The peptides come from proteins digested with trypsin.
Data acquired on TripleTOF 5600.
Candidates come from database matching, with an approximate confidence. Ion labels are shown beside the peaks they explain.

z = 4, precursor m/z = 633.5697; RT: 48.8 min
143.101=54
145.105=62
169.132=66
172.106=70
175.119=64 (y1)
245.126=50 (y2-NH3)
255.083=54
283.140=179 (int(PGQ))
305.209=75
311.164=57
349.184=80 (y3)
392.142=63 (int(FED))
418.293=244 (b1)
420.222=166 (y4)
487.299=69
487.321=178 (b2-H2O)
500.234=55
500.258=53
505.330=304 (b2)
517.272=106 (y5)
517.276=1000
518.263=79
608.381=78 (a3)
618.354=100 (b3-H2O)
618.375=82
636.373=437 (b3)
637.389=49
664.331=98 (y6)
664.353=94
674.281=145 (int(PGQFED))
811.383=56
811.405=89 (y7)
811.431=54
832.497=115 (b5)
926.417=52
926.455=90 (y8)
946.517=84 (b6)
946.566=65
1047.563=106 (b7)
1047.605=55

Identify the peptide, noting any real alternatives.
[iTRAQ8plex]-ISMPVNTPGQFEDFFPASSR (high, 99%)

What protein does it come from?
Allergen Ara h 1, clone P17 (P43237), residues 282 to 301; the same sequence is also encoded elsewhere (other genes: 4).